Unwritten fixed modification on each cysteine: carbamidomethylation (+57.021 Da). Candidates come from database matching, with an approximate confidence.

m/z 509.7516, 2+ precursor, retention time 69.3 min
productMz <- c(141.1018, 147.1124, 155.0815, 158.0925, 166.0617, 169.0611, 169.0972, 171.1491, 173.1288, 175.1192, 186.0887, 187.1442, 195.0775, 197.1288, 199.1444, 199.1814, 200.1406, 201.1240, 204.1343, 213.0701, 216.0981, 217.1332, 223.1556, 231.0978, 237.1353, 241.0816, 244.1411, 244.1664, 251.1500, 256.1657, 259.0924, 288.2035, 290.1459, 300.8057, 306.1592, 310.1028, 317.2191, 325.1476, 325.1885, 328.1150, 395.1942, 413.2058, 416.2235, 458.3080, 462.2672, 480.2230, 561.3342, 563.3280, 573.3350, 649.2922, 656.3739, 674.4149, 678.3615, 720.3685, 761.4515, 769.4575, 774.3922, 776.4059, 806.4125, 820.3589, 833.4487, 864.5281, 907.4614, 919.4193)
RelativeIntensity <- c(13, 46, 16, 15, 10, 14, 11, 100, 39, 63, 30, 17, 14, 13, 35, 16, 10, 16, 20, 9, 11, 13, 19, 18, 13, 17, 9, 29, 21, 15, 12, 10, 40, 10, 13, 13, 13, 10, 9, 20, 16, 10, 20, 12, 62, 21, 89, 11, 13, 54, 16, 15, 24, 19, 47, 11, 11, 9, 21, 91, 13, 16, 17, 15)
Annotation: y1 +R 175.1192, y2 +S(+27.99) 290.1459, y5 +PFD 649.2922, y5(2+) 325.1476, y7 +GN 820.3589, y8 +V 919.4193, b2 +VV 199.1444, b3 +G 256.1657, y1-NH3 158.0925, a2 171.1491
Plausible peptides:
1. VVGNPFDS(+27.99)R (prob. 0.90)
PTMs: formylation on S8
Backbone bonds with an ion: 6 of 8
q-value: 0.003
Species: Rattus norvegicus
Observed mass: 1017.489 Da

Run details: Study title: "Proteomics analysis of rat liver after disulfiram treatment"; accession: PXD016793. Source species: Rattus norvegicus. Sample details: strain: Sprague-Dawley; material: liver; treatment: disulfiram; dose: 100 mg/kg body weight; medium: standard diet; time: 12 weeks. The peptides result from digestion with trypsin. Mass spectrometer: Q Exactive. Fragmentation method: HCD.